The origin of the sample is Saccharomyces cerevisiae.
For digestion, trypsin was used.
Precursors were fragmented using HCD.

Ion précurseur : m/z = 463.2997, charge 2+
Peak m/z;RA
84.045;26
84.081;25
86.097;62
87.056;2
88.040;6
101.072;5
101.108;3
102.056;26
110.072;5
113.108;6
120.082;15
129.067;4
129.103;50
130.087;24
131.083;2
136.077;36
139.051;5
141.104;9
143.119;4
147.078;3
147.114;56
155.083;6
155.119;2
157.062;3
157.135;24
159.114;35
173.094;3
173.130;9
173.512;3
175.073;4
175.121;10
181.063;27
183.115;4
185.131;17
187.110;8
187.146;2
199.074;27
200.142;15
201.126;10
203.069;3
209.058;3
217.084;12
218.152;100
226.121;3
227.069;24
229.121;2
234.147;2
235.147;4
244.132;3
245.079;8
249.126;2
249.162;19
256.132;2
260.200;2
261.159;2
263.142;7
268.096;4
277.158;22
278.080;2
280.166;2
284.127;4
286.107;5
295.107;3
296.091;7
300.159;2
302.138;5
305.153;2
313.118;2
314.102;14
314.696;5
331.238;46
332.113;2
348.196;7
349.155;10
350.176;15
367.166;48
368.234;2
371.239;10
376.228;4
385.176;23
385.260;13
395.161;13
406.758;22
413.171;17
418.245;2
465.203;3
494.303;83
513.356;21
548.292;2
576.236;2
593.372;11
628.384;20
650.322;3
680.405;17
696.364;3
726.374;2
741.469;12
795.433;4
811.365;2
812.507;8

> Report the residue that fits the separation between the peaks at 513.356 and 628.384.
For a gap of 115.028, the match is aspartate (D), with residue mass 115.027.

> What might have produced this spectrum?
IAIDKPIR (prob. 99%)

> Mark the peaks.
175.121 y1, 385.260 y3, 513.356 y4, 628.384 y5, 314.696 y5(2+), 741.469 y6, 371.239 y6(2+), 812.507 y7, 406.758 y7(2+), 185.131 b2, 368.234 y3-NH3, 157.135 a2, 84.081 Imm-K-NH3, 86.097 Imm-L/I, 88.040 Imm-D, 101.108 Imm-K
Probable second peptide in the scan: EDSVYLAK [z=2] - 147.114 y1, 218.152 y2, 245.079 b2, 331.238 y3, 332.113 b3, 494.303 y4, 593.372 y5, 680.405 y6, 795.433 y7